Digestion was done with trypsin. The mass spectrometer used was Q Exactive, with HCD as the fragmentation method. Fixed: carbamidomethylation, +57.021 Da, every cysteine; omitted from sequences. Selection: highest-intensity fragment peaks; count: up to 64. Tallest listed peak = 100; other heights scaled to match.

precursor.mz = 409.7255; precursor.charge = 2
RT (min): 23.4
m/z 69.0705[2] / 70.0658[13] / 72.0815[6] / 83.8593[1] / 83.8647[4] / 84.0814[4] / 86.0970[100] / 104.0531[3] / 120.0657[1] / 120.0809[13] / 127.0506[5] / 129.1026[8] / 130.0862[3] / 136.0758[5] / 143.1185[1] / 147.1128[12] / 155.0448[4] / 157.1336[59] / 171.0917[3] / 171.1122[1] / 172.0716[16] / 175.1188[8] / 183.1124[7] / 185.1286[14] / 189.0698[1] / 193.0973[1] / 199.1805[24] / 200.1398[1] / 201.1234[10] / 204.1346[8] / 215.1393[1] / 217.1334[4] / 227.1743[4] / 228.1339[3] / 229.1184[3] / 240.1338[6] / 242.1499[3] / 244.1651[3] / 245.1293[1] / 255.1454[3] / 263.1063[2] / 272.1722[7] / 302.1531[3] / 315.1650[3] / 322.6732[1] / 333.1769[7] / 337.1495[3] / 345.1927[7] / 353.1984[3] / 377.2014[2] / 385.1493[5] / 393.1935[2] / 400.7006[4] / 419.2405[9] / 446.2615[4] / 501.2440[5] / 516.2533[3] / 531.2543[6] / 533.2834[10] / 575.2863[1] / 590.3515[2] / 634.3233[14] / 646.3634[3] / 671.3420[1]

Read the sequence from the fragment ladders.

A precursor at m/z 409.7255 with charge 2+ means a neutral mass of 817.436 Da.

Reading from the C-terminal end, the y series starts at water plus a proton (19.018):
y1 147.1128: +128.0950 = K
y2 204.1346: +57.0218 = G
y3 333.1769: +129.0423 = E
y4 446.2615: +113.0846 = L/I
y6 634.3233: +188.0618 = maybe G + M, or S + T; order not shown
Going from the last y ion to the whole peptide (MH+): 184.12 = maybe A + L/I; order not shown

b ladder from the N-terminus, baseline proton = 1.007:
b2 185.1286: +184.1213 = maybe A + L/I; order not shown
b3 242.1499: +57.0213 = G

b 242.1499 plus y 446.2615 differs from the neutral mass plus two protons by 131.04 = M

Sequence with mass gaps: [gap 184.1213]GMLEGK. L = Leu or Ile.

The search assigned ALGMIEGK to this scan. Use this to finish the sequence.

AL accounts for the 184.1213 gap (calc. 184.121).
The peptide's calculated mass is 817.437 Da.

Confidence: 99%
Marked peaks:
m/z 84.0814: Imm-K-NH3
m/z 86.0970: Imm-L/I
m/z 104.0531: Imm-M
m/z 129.1026: y1-H2O
m/z 130.0862: y1-NH3
m/z 143.1185: internal LG-CO
m/z 147.1128: y1
m/z 157.1336: a2
m/z 171.1122: internal LG
m/z 185.1286: b2
m/z 189.0698: internal GM
m/z 204.1346: y2
m/z 242.1499: b3
m/z 302.1531: internal LGM
m/z 315.1650: y3-H2O
m/z 333.1769: y3
m/z 446.2615: y4
m/z 634.3233: y6